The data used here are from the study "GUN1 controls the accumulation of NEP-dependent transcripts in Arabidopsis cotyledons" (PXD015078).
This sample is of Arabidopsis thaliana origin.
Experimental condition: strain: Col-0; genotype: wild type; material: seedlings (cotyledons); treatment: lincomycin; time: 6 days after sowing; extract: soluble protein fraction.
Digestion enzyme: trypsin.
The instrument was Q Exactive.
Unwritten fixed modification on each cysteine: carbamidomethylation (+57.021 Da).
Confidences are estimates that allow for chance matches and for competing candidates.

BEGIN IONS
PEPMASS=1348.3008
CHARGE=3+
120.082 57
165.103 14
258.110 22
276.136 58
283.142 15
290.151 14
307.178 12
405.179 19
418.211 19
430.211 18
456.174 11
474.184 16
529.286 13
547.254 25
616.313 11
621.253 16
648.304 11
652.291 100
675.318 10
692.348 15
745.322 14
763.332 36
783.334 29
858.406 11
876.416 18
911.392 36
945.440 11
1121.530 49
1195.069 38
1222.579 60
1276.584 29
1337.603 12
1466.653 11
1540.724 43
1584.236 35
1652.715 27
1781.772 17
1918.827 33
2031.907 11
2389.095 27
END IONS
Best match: AAFQETDISPANFVYPLFIHEGEEDTPIGAMPGCYR (99%)
PTMs: only the fixed ones
Elemental formula: C182H264N44O57S2
Calculated monoisotopic mass: 4041.8553 Da
Explained intensity: 91%
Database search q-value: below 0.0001
Organism: Arabidopsis thaliana
Residues the ladder does not order: A1-F3, P10-V14, P16-F18, G22-E23, P27-I28, G29-A30, P32-R36
Assigned peaks:
652.291  y5
783.334  y6
911.392  y8
1121.530  y10
1222.579  y11
1337.603  y12
1466.653  y13
1652.715  y15
1781.772  y16
1918.827  y17
2031.907  y18
2389.095  y21
1195.069  y21²⁺
1276.584  y22²⁺
1540.724  y27²⁺
1584.236  y28²⁺
290.151  b3
418.211  b4
547.254  b5
648.304  b6
763.332  b7
876.416  b8
745.322  b7-H2O
858.406  b8-H2O
945.440  b9-H2O
258.110  internal QE
276.136  internal FQ
283.142  internal PAN
405.179  internal FQE
430.211  internal PANF
474.184  internal QETD
692.348  internal PANFVY
120.082  immonium F